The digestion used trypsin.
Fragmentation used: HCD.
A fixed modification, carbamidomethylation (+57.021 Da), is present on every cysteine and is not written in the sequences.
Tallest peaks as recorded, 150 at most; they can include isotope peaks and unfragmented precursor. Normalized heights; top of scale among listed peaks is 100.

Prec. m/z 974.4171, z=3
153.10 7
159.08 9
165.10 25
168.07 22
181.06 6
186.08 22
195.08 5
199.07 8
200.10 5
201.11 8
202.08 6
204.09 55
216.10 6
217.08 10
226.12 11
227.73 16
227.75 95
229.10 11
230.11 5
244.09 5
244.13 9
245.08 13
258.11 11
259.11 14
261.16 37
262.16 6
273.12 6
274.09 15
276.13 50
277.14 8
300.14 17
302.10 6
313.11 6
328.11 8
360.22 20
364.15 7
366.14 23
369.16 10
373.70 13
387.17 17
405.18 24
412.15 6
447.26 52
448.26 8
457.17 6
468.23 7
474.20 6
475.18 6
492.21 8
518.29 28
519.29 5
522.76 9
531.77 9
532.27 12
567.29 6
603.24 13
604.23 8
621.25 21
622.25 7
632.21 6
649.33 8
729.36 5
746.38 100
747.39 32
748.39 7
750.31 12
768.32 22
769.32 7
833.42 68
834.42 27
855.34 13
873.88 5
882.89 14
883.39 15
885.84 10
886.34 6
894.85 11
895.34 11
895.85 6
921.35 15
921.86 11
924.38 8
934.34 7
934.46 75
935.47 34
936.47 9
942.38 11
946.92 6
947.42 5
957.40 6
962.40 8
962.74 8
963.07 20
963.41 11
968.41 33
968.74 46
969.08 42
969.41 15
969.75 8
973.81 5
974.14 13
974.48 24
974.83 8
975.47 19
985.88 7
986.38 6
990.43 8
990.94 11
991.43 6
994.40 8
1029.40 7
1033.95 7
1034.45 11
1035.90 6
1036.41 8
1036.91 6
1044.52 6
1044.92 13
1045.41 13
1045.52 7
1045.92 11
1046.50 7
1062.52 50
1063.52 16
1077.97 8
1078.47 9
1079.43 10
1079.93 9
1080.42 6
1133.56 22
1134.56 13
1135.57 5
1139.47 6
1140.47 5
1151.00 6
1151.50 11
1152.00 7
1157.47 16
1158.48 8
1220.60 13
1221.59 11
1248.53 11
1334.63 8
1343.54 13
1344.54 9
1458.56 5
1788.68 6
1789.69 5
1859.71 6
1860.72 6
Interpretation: FQESEFSSSQGEDENSAQTSPMASVNK
Posterior probability: 99%
Mods: none | Monoisotopic mass: 2920.2305 Da | Share of listed intensity explained: 67% | Bonds covered: 23 of 26
Peak identities:
* 159.08 = internal SA
* 199.07 = internal ES-18
* 200.10 = internal AQ
* 201.11 = internal PM-28
* 202.08 = internal NS
* 216.10 = internal SQ
* 217.08 = internal ES
* 229.10 = internal PM
* 230.11 = internal QT
* 244.09 = internal EN
* 244.13 = y2-17
* 245.08 = internal ED
* 258.11 = internal QE
* 259.11 = b2-17
* 261.16 = y2
* 262.16 = y2 isotope
* 273.12 = internal SQG
* 276.13 = b2
* 277.14 = b2 isotope
* 300.14 = internal PMA
* 302.10 = internal GED
* 360.22 = y3
* 364.15 = internal SEF
* 373.70 = y7^2
* 387.17 = b3-18
* 405.18 = b3
* 447.26 = y4
* 448.26 = y4 isotope
* 474.20 = b4-18
* 475.18 = b4-17
* 492.21 = b4
* 518.29 = y5
* 519.29 = y5 isotope
* 522.76 = y10-18^2
* 531.77 = y10^2
* 532.27 = y10^2 isotope
* 567.29 = y11^2
* 603.24 = b5-18
* 604.23 = b5-17
* 621.25 = b5
* 622.25 = b5 isotope
* 649.33 = y6
* 729.36 = y7-17
* 746.38 = y7
* 747.39 = y7 isotope
* 748.39 = y7 2nd isotope
* 750.31 = b6-18
* 768.32 = b6
* 769.32 = b6 isotope
* 833.42 = y8
* 834.42 = y8 isotope
* 855.34 = b7
* 873.88 = y17-18^2
* 882.89 = y17^2
* 883.39 = y17^2 isotope
* 924.38 = b8-18
* 934.46 = y9
* 935.47 = y9 isotope
* 936.47 = y9 2nd isotope
* 942.38 = b8
* 946.92 = y18^2
* 947.42 = y18^2 isotope
* 968.41 = precursor-18^3
* 968.74 = precursor-18^3 isotope
* 969.08 = precursor-18^3 2nd isotope
* 969.41 = precursor-18^3 3rd isotope
* 990.43 = y19^2
* 990.94 = y19^2 isotope
* 991.43 = y19^2 2nd isotope
* 1033.95 = y20^2
* 1034.45 = y20^2 isotope
* 1044.52 = y10-18
* 1045.52 = y10-18 isotope
* 1062.52 = y10
* 1063.52 = y10 isotope
* 1133.56 = y11
* 1134.56 = y11 isotope
* 1135.57 = y11 2nd isotope
* 1139.47 = b10-18
* 1140.47 = b10-18 isotope
* 1151.00 = y22^2
* 1151.50 = y22^2 isotope
* 1152.00 = y22^2 2nd isotope
* 1157.47 = b10
* 1158.48 = b10 isotope
* 1220.60 = y12
* 1221.59 = y12 isotope
* 1334.63 = y13
* 1343.54 = b12
* 1344.54 = b12 isotope
* 1458.56 = b13
* 1788.68 = b16
* 1789.69 = b16 isotope
* 1859.71 = b17
* 1860.72 = b17 isotope